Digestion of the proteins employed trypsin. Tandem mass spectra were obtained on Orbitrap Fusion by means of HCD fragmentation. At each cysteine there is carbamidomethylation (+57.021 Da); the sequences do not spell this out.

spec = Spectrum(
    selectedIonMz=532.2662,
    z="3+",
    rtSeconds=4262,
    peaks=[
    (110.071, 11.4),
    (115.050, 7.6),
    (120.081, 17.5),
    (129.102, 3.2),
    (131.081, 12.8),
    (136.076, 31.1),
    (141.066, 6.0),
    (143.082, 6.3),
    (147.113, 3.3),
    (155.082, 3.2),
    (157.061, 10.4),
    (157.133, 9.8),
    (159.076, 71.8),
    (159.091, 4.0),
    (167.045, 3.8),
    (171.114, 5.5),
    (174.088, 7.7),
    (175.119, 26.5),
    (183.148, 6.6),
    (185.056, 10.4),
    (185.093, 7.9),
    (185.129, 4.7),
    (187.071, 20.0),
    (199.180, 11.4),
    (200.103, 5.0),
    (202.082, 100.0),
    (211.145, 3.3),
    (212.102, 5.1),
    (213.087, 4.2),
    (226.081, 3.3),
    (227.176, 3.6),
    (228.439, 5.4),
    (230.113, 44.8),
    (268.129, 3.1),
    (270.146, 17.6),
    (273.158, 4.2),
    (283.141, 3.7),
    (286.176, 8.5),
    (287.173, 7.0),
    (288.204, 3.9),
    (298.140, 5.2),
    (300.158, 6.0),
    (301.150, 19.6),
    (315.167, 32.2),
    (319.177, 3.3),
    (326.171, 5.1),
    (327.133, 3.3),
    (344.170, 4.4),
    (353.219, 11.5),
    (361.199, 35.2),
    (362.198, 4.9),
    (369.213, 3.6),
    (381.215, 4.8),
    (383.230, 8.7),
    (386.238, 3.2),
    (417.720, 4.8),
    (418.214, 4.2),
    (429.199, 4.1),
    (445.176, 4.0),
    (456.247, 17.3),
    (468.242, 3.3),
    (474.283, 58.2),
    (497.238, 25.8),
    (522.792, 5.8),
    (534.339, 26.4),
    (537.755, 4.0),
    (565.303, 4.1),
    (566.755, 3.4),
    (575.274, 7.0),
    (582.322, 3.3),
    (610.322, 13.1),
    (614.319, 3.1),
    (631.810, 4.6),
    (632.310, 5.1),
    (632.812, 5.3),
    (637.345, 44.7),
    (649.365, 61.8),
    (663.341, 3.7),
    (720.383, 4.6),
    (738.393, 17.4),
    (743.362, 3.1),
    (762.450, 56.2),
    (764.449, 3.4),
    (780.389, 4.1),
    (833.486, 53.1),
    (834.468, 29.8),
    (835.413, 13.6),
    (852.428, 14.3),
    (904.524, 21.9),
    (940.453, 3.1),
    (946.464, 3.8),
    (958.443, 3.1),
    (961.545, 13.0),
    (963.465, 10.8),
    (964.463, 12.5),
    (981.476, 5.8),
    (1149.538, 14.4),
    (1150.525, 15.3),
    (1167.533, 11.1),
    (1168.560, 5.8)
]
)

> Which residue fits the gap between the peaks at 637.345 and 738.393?
The step is 101.048; threonine (T) has residue mass 101.048 and matches it.

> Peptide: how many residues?
It has 13 residues.

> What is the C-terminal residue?
R, arginine.

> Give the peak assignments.
- 175.119: y1 +R
- 361.199: y2 +W
- 474.283: y3 +L
- 637.345: y4 +Y
- 319.177: y4^2+
- 738.393: y5 +T
- 852.428: y6 +N
- 981.476: y7 +E
- 1167.533: y9 +GE
- 202.082: b2 +SN
- 315.167: b3 +I
- 614.319: b6 +LGE
- 743.362: b7 +E
- 958.443: b9 +NT
- 344.170: y2-NH3
- 720.383: y5-H2O
- 835.413: y6-NH3
- 417.720: y6-H2O^2+
- 418.214: y6-NH3^2+
- 963.465: y7-H2O
- 964.463: y7-NH3
- 1149.538: y9-H2O
- 1150.525: y9-NH3
- 575.274: y9-H2O^2+
- 631.810: y10-H2O^2+
- 632.310: y10-NH3^2+
- 185.056: b2-NH3
- 298.140: b3-NH3
- 468.242: b5-NH3
- 174.088: a2
- 287.173: a3
- 159.076: int GE-CO
- 171.114: int LG
- 187.071: int GE
- 199.180: int IL-CO
- 227.176: int IL
- 300.158: int LGE
- 429.199: int LGEE
- 136.076: Imm-Y
- 159.091: Imm-W
- 632.812: y10-NH3^2+ iso1

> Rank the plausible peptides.
SNILGEENTYLWR (prob. 0.99)

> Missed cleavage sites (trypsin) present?
No, none.

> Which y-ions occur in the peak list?
y1, y2, y3, y4, y5, y6, y7 and y9.

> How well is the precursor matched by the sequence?
The theoretical m/z is 532.2669, which gives an error of -1.2 ppm.